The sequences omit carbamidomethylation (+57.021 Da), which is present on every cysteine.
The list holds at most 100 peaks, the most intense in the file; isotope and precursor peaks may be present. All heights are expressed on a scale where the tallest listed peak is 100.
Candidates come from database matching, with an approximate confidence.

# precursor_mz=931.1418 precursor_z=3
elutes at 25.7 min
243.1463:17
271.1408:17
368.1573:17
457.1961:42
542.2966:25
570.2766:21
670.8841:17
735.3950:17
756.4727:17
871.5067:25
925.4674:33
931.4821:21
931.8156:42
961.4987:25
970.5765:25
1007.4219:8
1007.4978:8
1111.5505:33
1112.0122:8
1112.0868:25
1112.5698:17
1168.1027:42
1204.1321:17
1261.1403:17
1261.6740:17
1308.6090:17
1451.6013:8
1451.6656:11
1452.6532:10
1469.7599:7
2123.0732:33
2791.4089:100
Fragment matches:
756.4727 y7
871.5067 y8 +D
970.5765 y9 +V
670.8841 y14++
735.3950 y15++ +E
961.4987 y18++ +HWE
2123.0732 y20 +SN
1111.5505 y21++ +V
1168.1027 y22++ +I
1261.1403 y24++ +DA
271.1408 b4
457.1961 b6 +DA
1007.4978 b11
1451.6656 b14 +WEE
368.1573 b5-H2O
243.1463 a4
925.4674 p-NH3+++
2791.4089 p
Leading candidate: AGAADAIVSNHWEEGGKGAVDLAQGVIR
Match confidence: fairly confident, 90%
PTMs: none
Elemental formula: C120H191N37O40
Monoisotopic mass: 2790.4049 Da
Bonds covered: 11 of 27
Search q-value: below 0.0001
Observed mass: 2790.404 Da
Residues the ladder does not order: A1-A4, D5-A6, S9-N10, W12-E13, G15-A19, L22-R28

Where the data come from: Protease for the digest: trypsin. Source instrument: TripleTOF 6600+.